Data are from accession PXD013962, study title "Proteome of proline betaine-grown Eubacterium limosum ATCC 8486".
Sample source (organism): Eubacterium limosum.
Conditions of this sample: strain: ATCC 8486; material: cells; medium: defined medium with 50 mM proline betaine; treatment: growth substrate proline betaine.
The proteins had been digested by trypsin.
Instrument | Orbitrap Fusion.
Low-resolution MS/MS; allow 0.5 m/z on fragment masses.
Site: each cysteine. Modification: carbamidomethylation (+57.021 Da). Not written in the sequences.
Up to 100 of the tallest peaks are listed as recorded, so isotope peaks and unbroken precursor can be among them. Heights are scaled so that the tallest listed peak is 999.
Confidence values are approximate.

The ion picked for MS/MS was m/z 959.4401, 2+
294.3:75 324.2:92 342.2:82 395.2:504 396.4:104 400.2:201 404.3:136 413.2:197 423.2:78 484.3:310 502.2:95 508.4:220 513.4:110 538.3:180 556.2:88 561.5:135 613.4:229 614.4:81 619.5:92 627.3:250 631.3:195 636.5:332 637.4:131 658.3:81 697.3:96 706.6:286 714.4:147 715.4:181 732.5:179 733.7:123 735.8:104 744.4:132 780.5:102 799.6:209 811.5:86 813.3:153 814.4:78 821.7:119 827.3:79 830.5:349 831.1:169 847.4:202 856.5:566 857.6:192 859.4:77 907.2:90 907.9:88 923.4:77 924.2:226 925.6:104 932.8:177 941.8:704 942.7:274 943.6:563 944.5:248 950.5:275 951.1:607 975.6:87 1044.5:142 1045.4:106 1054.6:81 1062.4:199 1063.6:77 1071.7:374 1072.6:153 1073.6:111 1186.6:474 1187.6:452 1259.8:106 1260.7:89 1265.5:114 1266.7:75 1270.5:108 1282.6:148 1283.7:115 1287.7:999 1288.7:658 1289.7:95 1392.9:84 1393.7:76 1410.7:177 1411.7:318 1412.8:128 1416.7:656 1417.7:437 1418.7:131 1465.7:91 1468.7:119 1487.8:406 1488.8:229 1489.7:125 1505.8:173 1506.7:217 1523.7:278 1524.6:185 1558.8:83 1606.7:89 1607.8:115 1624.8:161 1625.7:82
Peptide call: EETAAETDQSGYQLTFK
P(correct): 0.99
Matched intensity: 63%; Protein's organism: Eubacterium limosum; Order not fixed by the main ion series: F16-K17
Peak labels:
y11 1287.7
y11 isotope 1288.7
y12 1416.7
y7 856.5
y8 943.6
y3 395.2
y10 1186.6
y12 isotope 1417.7
y13 1487.8
y9 1071.7
y15++ 830.5
y5 636.5
b5-H2O 484.3
b14 1523.7
parent-H2O++ 950.5
y8 isotope 944.5
b6-H2O 613.4
y13 isotope 1488.8
y4 508.4
b14-NH3 1506.7
y6 799.6
b8 847.4
b10 1062.4
b4-H2O 413.2
b6 631.3
y7 isotope 857.6
b14 isotope 1524.6
b7 732.5
b13 1410.7
b14-H2O 1505.8
b15 1624.8
y9 isotope 1072.6
b12 1282.6
b7-H2O 714.4
b10-H2O 1044.5
y13++ 744.4
y5 isotope 637.4
b15-NH3 1607.8
b12 isotope 1283.7
b12-NH3 1265.5
y8-H2O 925.6
y3 isotope 396.4
b5 502.2
b15-H2O 1606.7
b9 975.6
y14 1558.8
b3-H2O 342.2
b15 isotope 1625.7
y9-NH3 1054.6
b6-H2O isotope 614.4
b10 isotope 1063.6
b12-NH3 isotope 1266.7
y2 294.3